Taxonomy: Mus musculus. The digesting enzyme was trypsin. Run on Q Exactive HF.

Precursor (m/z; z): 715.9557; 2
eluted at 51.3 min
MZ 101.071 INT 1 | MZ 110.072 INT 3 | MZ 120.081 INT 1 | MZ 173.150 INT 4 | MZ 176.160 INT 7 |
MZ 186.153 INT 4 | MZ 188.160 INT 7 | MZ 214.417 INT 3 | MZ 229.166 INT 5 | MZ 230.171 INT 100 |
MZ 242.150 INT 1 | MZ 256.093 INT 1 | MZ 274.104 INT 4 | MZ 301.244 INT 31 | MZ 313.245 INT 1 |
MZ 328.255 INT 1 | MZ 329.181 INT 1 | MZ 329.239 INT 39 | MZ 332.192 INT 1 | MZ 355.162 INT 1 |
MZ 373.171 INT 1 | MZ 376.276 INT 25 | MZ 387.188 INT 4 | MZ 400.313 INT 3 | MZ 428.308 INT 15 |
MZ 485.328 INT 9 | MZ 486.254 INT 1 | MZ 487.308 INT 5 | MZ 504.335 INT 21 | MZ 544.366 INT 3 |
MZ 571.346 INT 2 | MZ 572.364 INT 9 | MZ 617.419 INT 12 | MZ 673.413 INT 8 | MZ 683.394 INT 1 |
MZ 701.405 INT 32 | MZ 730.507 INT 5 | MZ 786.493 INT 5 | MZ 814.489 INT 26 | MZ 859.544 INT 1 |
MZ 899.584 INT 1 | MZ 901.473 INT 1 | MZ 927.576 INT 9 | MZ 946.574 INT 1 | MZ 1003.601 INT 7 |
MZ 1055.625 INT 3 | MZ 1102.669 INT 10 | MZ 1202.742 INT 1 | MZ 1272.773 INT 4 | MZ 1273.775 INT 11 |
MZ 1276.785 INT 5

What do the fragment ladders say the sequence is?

Precursor at m/z 715.9557 and 2+, hence neutral mass 1429.897 Da.

We read the y series from the C-terminus, starting from water plus a proton (19.018):
y1 376.276: +357.258 = K(+229.16)
y2 504.335: +128.059 = Q
y3 617.419: +113.084 = L/I
y4 730.507: +113.088 = L/I
y5 859.544: +129.037 = E
y6 946.574: +87.030 = S
y7 1003.601: +57.027 = G
y8 1102.669: +99.068 = V
Final y -> MH+: 328.24 = V with the terminal +229.16

Start at 1.007 (a proton) and follow the b series from the N-terminus:
b1 329.239: +328.232 = V with the terminal +229.16
b2 428.308: +99.069 = V
b3 485.328: +57.020 = G
b4 572.364: +87.036 = S
b5 701.405: +129.041 = E
b6 814.489: +113.084 = L/I
b7 927.576: +113.087 = L/I
b8 1055.625: +128.049 = Q
From the final b ion to the full peptide (MH+, water subtracted): 357.27 = K(+229.16)

The peptide in the match is (+229.16)-VVGSELIQK(+229.16), at 1429.891 Da by calculation. The steps do not tell L from I, so the letters chosen there are not shown by the ladders.

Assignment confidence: almost certain, 99%
Identified fragments: {"immonium Q": 101.071, "whole tag": 230.171, "internal-IQ": 242.150, "internal-GSE-H2O": 256.093, "internal-GSE": 274.104, "a1": 301.244, "b1": 329.239, "internal-VGSE": 373.171, "y1": 376.276, "internal-GSEL": 387.188, "a2": 400.313, "b2": 428.308, "b3": 485.328, "y2-NH3": 487.308, "y2": 504.335, "a4": 544.366, "b4": 572.364, "y3": 617.419, "a5": 673.413, "b5-H2O": 683.394, "b5": 701.405, "y4": 730.507, "a6": 786.493, "b6": 814.489, "y5": 859.544, "a7": 899.584, "b7": 927.576, "y6": 946.574, "y7": 1003.601, "b8": 1055.625, "y8": 1102.669}